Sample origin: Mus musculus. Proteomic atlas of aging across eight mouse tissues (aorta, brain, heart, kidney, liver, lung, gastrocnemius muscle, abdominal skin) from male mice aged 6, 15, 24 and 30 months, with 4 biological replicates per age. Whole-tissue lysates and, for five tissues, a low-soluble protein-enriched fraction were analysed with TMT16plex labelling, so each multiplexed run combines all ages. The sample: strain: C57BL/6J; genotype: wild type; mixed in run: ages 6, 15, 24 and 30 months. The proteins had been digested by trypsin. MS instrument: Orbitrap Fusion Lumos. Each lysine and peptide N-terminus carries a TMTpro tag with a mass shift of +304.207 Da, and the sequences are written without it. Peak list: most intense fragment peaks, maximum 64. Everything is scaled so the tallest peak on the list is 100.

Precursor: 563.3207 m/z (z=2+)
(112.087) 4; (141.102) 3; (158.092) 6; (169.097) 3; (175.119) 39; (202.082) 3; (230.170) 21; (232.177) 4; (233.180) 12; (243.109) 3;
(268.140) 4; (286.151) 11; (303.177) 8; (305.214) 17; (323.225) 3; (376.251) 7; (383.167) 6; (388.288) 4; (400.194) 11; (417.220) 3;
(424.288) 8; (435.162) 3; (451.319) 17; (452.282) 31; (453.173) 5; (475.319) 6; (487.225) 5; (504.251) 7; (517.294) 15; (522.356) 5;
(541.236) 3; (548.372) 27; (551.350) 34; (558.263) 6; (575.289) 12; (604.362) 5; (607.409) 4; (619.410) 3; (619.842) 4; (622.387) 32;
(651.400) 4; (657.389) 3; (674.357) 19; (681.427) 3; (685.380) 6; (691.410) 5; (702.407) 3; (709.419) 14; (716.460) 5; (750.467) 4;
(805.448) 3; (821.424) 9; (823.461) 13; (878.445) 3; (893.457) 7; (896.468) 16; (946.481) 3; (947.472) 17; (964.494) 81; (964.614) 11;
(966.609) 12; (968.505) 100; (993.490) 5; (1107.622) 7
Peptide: FVASNQR (prob. 99%)
Modified residues: only the fixed ones
Mass error: +0.5 ppm
Bond coverage: 6 of 6
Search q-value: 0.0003
Protein: Leukocyte surface antigen CD47 (Cd47, Q61735)
Position in protein: 289-295
Protein's organism: Mus musculus
Fragment annotation:
- 175.12: y1+
- 551.35: b2+
- 622.39: b3+
- 452.28: b1+
- 674.36: y6+
- 305.21: cleaved tag
- 709.42: b4+
- 823.46: b5+
- 575.29: y5+
- 400.19: y3-NH3+
- 286.15: y2-NH3+
- 424.29: a1+
- 303.18: y2+
- 504.25: y4+
- 158.09: y1-NH3+
- 558.26: y5-NH3+
- 487.23: y4-NH3+
- 691.41: b4-H2O+
- 112.09: Imm-R-NH3
- 417.22: y3+
- 805.45: b5-H2O+
- 681.43: a4+